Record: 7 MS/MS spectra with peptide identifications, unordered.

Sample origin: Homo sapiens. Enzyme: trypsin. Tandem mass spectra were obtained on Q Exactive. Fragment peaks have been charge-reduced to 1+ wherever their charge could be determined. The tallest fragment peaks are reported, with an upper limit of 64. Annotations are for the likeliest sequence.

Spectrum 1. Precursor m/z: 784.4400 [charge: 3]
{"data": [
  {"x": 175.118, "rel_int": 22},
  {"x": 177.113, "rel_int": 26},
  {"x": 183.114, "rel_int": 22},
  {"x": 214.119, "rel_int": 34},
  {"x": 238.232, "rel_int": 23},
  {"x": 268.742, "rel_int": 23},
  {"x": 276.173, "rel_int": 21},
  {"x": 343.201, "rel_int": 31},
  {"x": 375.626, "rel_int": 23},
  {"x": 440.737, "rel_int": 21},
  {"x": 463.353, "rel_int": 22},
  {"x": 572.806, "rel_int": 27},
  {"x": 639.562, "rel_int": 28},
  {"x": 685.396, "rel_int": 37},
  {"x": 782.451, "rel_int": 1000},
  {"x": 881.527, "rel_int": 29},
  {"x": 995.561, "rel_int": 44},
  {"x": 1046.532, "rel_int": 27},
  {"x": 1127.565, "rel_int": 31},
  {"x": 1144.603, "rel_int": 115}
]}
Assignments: y1 = 175.118 | int(VN) = 214.119 | y6++ = 343.201 | b10++ = 572.806 | y6 = 685.396 | y7 = 782.451 | y8 = 881.527 | y9 = 995.561 | b10-NH3 = 1127.565 | b10 = 1144.603
Plausible peptides:
1) GEINFKDIQVIVNVPPTIQAR, 90%
Chemical formula: C106H175N29O31
Protein: Neural cell adhesion molecule 1 (NCAM1, P13591)
Protein positions: 197-217
Stretches of unproven order: G1-V10, I11-V12, P16-A20

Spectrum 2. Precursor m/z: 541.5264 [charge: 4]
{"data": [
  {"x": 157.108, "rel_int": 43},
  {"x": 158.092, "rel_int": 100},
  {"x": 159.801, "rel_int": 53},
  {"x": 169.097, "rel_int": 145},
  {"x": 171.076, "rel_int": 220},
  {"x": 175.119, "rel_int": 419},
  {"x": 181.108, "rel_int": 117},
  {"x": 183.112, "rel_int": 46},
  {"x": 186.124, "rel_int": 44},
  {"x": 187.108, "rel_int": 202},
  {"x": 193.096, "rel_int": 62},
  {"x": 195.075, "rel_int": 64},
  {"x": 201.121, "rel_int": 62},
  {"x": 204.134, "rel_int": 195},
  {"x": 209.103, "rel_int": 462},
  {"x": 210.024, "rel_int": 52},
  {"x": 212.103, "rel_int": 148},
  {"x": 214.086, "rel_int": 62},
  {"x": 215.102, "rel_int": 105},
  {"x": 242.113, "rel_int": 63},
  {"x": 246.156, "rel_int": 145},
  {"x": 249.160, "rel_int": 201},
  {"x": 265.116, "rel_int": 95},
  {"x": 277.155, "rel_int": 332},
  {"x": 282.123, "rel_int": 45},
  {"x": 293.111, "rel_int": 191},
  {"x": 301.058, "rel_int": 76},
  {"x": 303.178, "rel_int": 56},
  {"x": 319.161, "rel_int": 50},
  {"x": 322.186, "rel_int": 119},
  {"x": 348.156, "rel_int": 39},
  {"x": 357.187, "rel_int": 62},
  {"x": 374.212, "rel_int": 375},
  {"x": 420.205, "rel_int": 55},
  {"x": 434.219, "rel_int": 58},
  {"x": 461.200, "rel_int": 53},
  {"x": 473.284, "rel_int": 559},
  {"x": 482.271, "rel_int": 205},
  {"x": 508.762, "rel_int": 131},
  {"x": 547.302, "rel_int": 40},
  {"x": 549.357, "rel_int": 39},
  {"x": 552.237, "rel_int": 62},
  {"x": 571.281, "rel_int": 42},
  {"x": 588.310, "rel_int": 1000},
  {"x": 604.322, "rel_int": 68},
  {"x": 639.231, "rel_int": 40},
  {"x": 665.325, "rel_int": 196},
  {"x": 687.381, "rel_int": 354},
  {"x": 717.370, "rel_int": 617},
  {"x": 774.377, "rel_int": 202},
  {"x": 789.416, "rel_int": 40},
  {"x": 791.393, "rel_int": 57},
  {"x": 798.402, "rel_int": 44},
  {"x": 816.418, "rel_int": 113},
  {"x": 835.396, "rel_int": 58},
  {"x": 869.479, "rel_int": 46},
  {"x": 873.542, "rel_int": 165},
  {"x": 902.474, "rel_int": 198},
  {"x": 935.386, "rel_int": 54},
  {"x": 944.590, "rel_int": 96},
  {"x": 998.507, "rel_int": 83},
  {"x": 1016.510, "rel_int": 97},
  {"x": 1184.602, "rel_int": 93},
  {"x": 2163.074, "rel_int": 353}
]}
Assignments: y1-H2O = 157.108 | y1-NH3 = 158.092 | int(PA) = 169.097 | y1 = 175.119 | int(VD-CO) = 187.108 | int(NP) = 212.103 | int(VD) = 215.102 | y2 = 246.156 | int(YE-CO) = 265.116 | int(YE) = 293.111 | y3-NH3 = 357.187 | y3 = 374.212 | int(PAYE) = 461.200 | y4 = 473.284 | b4 = 482.271 | b8++ = 508.762 | y5-NH3 = 571.281 | y5 = 588.310 | b11-H2O++ = 665.325 | y6 = 687.381 | b6 = 774.377 | y7-H2O = 798.402 | y7 = 816.418 | b7 = 902.474 | b8-H2O = 998.507 | b8 = 1016.510 | b10 = 1184.602 | parent = 2163.074
Plausible peptides:
1) RPLDYEKNPAYEVDVQAR, 99%
Chemical formula: C95H147N27O31
Protein: Protocadherin-12 (PCDH12, Q9NPG4)
Protein positions: 308-325
Stretches of unproven order: R1-D4, Y5-E6, P9-A10

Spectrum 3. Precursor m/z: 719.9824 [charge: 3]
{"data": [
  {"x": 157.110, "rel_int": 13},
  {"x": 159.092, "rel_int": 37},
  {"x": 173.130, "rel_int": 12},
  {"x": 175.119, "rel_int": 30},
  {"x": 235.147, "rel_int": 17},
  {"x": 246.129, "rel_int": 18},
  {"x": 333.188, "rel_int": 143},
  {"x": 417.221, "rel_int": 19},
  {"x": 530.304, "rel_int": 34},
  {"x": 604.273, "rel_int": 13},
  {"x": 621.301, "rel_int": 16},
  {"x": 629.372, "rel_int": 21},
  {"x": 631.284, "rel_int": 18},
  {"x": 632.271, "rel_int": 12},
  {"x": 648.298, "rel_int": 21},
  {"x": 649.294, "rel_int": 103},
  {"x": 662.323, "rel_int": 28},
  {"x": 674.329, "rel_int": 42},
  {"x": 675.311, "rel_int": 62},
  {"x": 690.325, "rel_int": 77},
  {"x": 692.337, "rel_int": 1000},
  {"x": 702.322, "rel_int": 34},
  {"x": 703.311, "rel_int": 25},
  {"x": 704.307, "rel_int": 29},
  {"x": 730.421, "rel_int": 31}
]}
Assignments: W immonium = 159.092 | y1 = 175.119 | a2 = 235.147 | y3 = 417.221 | y4 = 530.304 | y5 = 629.372 | y6 = 730.421
Plausible peptides:
1) VYC[Carbamidomethyl]DMNTENGGWTVIQNR via the M+1 peak, 85%
2) another sequence or form, 15%
Chemical formula: C90H137N27O31S2
Stretches of unproven order: V1-W12, Q16-N17

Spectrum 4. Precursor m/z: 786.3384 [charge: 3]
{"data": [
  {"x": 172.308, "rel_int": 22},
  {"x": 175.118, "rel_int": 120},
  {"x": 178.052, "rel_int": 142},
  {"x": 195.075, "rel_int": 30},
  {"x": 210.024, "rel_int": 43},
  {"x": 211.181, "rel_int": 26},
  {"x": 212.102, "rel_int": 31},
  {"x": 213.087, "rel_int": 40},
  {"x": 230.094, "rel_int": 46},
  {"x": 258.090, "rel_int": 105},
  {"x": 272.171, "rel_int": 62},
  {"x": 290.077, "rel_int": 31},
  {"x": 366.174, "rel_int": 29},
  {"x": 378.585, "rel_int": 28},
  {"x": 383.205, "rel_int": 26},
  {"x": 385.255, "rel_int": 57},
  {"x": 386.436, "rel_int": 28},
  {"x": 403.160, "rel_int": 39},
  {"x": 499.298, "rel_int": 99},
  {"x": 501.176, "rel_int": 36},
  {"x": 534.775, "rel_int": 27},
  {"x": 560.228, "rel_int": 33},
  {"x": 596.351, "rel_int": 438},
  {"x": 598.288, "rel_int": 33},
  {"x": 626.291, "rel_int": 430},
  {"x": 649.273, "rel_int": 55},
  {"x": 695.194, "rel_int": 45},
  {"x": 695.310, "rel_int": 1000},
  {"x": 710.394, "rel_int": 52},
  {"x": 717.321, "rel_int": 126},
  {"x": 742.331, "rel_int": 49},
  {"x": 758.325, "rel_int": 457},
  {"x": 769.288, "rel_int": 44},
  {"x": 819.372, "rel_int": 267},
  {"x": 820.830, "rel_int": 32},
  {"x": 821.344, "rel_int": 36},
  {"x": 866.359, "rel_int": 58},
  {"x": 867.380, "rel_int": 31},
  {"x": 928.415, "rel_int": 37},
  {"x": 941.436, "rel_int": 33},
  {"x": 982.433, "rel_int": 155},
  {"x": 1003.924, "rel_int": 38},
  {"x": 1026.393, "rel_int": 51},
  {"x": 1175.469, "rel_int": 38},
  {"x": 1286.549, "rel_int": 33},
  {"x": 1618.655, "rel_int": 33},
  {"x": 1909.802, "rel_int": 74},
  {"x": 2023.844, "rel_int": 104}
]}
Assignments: y1 = 175.118 | y5 = 649.273 | b6 = 717.321 | y7 = 819.372 | y14++ = 820.830 | y8 = 982.433
Plausible peptides:
1) GEKC[Carbamidomethyl]ELPC[Carbamidomethyl]QDGTYGLNC[Carbamidomethyl]AER, 90%
Chemical formula: C94H149N29O36S3
Protein: Multiple epidermal growth factor-like domains protein 10 (MEGF10, Q96KG7)
Protein positions: 522-541
Stretches of unproven order: G1-L6, P7-T12, G14-L15, N16-E19

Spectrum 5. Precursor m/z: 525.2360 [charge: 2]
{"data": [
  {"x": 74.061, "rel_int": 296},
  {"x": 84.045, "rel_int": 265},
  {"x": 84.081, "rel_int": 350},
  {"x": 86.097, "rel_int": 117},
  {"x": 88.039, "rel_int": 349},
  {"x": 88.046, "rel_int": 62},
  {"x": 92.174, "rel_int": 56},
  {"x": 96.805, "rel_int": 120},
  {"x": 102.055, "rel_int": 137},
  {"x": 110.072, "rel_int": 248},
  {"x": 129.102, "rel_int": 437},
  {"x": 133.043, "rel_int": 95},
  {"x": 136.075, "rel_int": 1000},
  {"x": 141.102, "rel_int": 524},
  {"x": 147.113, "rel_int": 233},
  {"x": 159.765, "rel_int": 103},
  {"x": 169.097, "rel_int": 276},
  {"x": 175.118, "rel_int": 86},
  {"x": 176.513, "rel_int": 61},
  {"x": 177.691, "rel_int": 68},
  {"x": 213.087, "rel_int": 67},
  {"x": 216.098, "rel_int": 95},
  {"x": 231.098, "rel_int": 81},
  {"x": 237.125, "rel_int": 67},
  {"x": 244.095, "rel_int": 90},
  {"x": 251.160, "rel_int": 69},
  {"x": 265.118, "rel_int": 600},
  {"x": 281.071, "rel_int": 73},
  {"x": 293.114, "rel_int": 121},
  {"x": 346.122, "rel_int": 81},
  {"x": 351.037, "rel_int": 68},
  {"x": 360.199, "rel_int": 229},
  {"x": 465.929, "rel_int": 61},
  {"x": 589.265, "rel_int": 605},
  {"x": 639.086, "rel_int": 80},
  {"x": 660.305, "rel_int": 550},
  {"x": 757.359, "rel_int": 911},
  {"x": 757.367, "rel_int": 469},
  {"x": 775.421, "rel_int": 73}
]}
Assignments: E-H2O immonium = 84.045 | D immonium = 88.039 | E immonium = 102.055 | Y immonium = 136.075 | int(PA-CO) = 141.102 | int(PA) = 169.097 | y1 = 175.118 | a2 = 265.118 | b2 = 293.114 | y3 = 360.199 | y6 = 589.265 | y7 = 660.305 | y8 = 757.359
Plausible peptides:
1) YEPAGGDANR, 99%
Chemical formula: C43H64N14O17
Protein: Latent-transforming growth factor beta-binding protein 2 (LTBP2, Q14767)
Protein positions: 43-52
Stretches of unproven order: Y1-E2, G5-D7, A8-N9

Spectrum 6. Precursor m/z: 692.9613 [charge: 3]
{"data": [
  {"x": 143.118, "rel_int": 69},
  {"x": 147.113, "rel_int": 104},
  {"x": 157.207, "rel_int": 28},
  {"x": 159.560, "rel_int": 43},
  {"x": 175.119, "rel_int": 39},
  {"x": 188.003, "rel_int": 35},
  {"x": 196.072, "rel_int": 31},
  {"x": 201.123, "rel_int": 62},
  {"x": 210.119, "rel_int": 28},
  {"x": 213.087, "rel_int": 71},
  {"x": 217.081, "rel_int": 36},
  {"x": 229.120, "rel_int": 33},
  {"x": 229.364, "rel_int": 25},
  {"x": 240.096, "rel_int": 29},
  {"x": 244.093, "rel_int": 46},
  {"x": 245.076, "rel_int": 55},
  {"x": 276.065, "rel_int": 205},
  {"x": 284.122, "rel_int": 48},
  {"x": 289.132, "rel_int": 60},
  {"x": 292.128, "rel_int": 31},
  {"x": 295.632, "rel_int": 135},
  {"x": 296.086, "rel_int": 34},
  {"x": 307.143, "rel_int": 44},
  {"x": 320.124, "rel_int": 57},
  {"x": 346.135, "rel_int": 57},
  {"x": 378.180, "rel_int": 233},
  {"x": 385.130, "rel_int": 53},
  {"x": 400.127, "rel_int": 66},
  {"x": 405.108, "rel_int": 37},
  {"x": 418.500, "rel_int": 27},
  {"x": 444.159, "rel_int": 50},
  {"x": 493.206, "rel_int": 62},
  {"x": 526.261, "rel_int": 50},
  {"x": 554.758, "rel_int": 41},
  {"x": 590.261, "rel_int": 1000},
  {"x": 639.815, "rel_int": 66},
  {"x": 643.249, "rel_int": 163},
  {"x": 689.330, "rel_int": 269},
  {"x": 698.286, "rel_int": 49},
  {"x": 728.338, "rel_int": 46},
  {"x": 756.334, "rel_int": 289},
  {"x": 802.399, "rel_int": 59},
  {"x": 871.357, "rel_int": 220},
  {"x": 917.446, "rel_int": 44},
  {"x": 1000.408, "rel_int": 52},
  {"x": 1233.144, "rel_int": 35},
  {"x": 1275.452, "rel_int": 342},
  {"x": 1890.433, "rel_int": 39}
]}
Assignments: y1 = 147.113 | int(DI-CO) = 201.123 | int(PD) = 213.087 | int(DE-CO) = 217.081 | int(DI) = 229.120 | b2 = 240.096 | int(DE) = 245.076 | int(C[Carbamidomethyl]D) = 276.065 | int(PDA) = 284.122 | y2-H2O = 289.132 | y5++ = 295.632 | y2 = 307.143 | y3 = 378.180 | b3 = 400.127 | int(DEC[Carbamidomethyl]) = 405.108 | y4 = 493.206 | y5 = 590.261 | b5 = 643.249 | y6 = 689.330 | a6 = 728.338 | b6 = 756.334 | y7 = 802.399 | b7 = 871.357 | y8 = 917.446 | b8 = 1000.408 | b10 = 1275.452
Plausible peptides:
1) [Gln->pyro-Glu]-QQC[Carbamidomethyl]KDIDEC[Carbamidomethyl]DIVPDAC[Carbamidomethyl]K, 99%
Chemical formula: C83H133N23O33S3
Protein: EGF-containing fibulin-like extracellular matrix protein 1 (EFEMP1, Q12805)
Protein positions: 40-56
Stretches of unproven order: Q1-Q2, K4-D5

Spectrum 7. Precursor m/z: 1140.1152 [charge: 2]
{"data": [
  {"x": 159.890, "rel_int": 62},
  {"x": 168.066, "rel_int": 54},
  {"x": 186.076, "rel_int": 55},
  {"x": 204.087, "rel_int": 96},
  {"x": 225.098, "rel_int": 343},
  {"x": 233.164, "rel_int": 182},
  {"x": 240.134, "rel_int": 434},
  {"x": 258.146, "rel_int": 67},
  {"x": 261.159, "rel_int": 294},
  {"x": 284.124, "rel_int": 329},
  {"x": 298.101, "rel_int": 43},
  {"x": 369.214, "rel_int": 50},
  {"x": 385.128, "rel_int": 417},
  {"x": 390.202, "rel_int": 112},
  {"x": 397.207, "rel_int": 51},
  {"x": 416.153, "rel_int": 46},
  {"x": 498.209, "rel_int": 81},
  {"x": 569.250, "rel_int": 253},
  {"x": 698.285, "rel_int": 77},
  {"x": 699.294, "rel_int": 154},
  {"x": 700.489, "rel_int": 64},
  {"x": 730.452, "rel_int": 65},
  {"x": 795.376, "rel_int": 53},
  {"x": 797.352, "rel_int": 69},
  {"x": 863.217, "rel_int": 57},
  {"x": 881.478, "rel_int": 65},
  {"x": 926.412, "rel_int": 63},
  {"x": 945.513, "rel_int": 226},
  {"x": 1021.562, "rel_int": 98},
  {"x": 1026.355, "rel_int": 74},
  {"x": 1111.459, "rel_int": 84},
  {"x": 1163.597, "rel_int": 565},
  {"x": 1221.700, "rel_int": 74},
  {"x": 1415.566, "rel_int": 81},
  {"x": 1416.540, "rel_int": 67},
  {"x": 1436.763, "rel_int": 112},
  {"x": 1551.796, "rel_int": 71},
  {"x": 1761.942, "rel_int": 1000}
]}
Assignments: a2 = 233.164 | b2 = 261.159 | b3 = 390.202 | y6 = 730.452 | y15++ = 881.478 | y16++ = 945.513 | y8 = 1021.562 | y10 = 1221.700 | y12 = 1436.763 | y13 = 1551.796 | y15 = 1761.942
Plausible peptides:
1) LFEKPLDSQSIYQLIEISR, 90%
Chemical formula: C104H167N25O32
Protein: Secretogranin-2 (SCG2, P13521)
Protein positions: 338-356
Stretches of unproven order: L1-F2, P5-L6, S8-Q9, S10-I11, Y12-Q13, L14-R19